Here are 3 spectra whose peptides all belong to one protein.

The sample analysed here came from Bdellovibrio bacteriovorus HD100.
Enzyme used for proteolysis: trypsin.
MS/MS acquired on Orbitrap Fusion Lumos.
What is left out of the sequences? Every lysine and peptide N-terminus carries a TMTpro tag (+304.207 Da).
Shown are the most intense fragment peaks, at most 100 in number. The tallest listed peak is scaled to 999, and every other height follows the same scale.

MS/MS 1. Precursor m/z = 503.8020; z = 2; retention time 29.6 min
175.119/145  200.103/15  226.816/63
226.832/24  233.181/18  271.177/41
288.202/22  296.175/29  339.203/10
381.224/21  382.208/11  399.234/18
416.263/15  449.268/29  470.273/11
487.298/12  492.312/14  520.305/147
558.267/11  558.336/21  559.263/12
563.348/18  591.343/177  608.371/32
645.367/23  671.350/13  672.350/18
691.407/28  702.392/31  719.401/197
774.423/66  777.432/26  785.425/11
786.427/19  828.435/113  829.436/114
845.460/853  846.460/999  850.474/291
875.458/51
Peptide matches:
- GSAAQIR: near certain
Marked peaks:
- 719.401: b5
- 591.343: b4
- 520.305: b3
- 175.119: y1
- 271.177: y2-NH3
- 449.268: b2
- 691.407: a5
- 645.367: y6
- 288.202: y2
- 558.336: y5
- 399.234: y3-NH3
- 563.348: a4
- 416.263: y3
- 492.312: a3
- 487.298: y4
- 470.273: y4-NH3

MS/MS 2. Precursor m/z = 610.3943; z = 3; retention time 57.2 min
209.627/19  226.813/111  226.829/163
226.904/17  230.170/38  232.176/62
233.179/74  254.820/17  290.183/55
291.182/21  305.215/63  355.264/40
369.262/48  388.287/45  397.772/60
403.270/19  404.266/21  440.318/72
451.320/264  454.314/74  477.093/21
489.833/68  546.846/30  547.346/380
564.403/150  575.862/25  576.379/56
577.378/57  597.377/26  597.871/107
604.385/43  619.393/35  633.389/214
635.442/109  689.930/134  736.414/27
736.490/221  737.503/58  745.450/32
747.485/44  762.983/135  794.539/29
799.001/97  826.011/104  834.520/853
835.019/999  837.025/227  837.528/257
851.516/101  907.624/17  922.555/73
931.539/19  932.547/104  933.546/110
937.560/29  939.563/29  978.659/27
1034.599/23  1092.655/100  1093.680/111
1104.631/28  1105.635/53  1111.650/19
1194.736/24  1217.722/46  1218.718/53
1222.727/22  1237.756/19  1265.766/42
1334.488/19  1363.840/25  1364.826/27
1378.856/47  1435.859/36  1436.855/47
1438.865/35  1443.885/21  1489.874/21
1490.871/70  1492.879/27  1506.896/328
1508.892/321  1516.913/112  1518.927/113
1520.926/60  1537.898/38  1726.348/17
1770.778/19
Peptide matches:
- KGLADTALK: near certain
Marked peaks:
- 547.346: b5^2
- 451.320: y1
- 736.490: y4
- 633.389: b7^2
- 564.403: y2
- 689.930: b8^2
- 1093.680: b5
- 635.442: y3
- 597.871: b6^2
- 851.516: y5
- 1092.655: y8
- 454.314: b3^2
- 922.555: y6
- 489.833: b4^2
- 305.215: intact tag
- 397.772: b2^2
- 369.262: b1^2
- 1378.856: b8
- 604.385: precursor-H2O^3
- 1265.766: b7
- 794.539: b2
- 978.659: b4
- 1194.736: b6
- 907.624: b3

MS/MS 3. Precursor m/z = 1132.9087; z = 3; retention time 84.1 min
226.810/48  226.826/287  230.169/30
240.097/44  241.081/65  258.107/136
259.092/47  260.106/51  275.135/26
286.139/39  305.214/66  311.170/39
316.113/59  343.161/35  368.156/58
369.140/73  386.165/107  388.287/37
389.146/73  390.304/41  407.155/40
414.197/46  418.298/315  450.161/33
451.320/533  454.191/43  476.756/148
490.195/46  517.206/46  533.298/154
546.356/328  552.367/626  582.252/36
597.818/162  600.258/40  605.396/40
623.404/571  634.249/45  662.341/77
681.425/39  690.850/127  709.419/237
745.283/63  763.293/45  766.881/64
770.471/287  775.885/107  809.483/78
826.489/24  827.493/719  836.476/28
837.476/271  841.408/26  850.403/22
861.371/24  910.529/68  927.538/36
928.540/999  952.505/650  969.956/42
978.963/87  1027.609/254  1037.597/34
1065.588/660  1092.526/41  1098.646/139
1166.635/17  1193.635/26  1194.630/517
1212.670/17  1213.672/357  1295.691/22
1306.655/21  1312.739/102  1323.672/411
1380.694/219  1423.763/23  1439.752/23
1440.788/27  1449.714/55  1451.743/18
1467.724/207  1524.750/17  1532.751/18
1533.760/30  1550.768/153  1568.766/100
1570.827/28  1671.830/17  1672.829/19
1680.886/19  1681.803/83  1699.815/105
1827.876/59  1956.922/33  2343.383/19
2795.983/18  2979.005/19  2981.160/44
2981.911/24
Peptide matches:
- IQYQDIEEGSTMQEQVDAVTGFATK: near certain
Marked peaks:
- 928.540: y6
- 827.493: y5
- 1065.588: b6
- 952.505: b5
- 552.367: y2
- 623.404: y3
- 451.320: y1
- 1194.630: b7
- 1323.672: b8
- 1213.672: y9
- 546.356: b2
- 418.298: b1
- 770.471: y4
- 837.476: b4
- 1027.609: y7
- 709.419: b3
- 1380.694: b9
- 1467.724: b10
- 1550.768: b11-H2O
- 1098.646: y8
- 258.107: int(QE)
- 386.165: int(QEQ)
- 1699.815: b12
- 1312.739: y10
- 1568.766: b11
- 1681.803: b12-H2O
- 809.483: y5-H2O
- 389.146: int(MQE)
- 910.529: y6-H2O
- 305.214: intact tag
- 241.081: int(EE-H2O)
- 1827.876: b13
- 316.113: int(EEG)
- 368.156: int(QEQ-H2O)
- 1449.714: b10-H2O
- 260.106: int(MQ)
- 259.092: int(EE)
- 517.206: int(MQEQ)
- 490.195: int(TMQE)
- 414.197: int(QVDA)
- 240.097: int(QE-H2O)
- 390.304: a1
- 407.155: int(YQD)
- 605.396: y3-H2O
- 286.139: int(VDA)
- 681.425: a3
- 343.161: int(QVD)
- 1037.597: a6
- 1956.922: b14
- 1440.788: y11
- 1423.763: y11-NH3
- 1306.655: b8-NH3
- 1680.886: y13-NH3
- 1166.635: a7

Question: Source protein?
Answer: DNA-directed RNA polymerase subunit beta' (rpoC, Q6MJ10).

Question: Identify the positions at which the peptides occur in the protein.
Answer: GSAAQIR (718-724), KGLADTALK (767-775), IQYQDIEEGSTMQEQVDAVTGFATK (1021-1045).

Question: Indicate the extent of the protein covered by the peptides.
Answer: They cover 41 of 1375 residues (3%).